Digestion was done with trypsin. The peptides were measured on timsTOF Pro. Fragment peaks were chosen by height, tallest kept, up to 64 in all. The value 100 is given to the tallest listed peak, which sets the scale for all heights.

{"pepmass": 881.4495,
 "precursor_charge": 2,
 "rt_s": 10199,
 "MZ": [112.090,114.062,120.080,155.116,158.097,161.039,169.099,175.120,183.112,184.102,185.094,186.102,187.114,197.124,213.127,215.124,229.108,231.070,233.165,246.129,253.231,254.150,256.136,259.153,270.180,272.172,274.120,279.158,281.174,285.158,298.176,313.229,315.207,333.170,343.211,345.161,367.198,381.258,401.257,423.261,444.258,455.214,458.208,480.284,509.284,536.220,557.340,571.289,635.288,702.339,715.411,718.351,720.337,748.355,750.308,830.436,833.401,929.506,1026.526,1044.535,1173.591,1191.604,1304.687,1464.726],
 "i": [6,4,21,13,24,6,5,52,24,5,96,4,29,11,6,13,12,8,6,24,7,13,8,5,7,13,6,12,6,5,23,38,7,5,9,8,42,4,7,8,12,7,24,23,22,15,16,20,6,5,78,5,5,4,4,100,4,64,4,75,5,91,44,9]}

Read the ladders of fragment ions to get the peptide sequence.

The precursor is at m/z 881.4495, its charge is 2+, and its neutral mass is 1760.884 Da.

With water plus a proton (19.018) as the starting point, the y ladder from the C-terminus reads:
y1 175.120: +156.102 = R
y2 272.172: +97.052 = P
y3 343.211: +71.039 = A
y4 444.258: +101.047 = T
y5 557.340: +113.082 = L/I
y7 715.411: +158.071 = maybe A + S, or G + T; order not shown
y8 830.436: +115.025 = D
y9 929.506: +99.070 = V
y10 1044.535: +115.029 = D
y11 1191.604: +147.069 = F
y12 1304.687: +113.083 = L/I
y13 1464.726: +160.039 = C(+57.02)
Step from the final y ion to the whole peptide (MH+): 297.17 = an unassigned stretch

The b series goes from the N-terminus, and its starting value is a proton (1.007):
b2 185.094: +184.087 = maybe P + S; order not shown
b3 298.176: +113.082 = L/I
b4 458.208: +160.032 = C(+57.02)
b5 571.289: +113.081 = L/I
b6 718.351: +147.062 = F

Combined: (184.087 Da)LC[+57.0215]LFDVD(158.071 Da)LTAPR. These steps give only the mass of each gap. Mass does not tell L from I, so L stands for either.

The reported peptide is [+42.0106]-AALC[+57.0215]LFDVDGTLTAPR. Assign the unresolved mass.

- [+42.0106]-AA: calculated 184.085, observed 184.087
- GT: calculated 158.069, observed 158.071
Peptide mass: 1760.877 Da (calculated).

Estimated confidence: high
Peaks accounted for: 830.436 [y8]; 185.094 [b2]; 1191.604 [y11]; 715.411 [y7]; 1044.535 [y10]; 929.506 [y9]; 175.120 [y1]; 1304.687 [y12]; 458.208 [b4]; 246.129 [internal LC[+57.0215]-CO]; 298.176 [b3]; 120.080 [imm F]; 571.289 [b5]; 557.340 [y5]; 536.220 [internal C[+57.0215]LFD]; 272.172 [y2]; 444.258 [y4]; 343.211 [y3]; 1464.726 [y13]; 345.161 [internal ALC[+57.0215]]; 270.180 [a3]; 274.120 [internal LC[+57.0215]]; 718.351 [b6]; 169.099 [internal AP]; 1173.591 [y11-H2O]; 1026.526 [y10-H2O]; 833.401 [b7]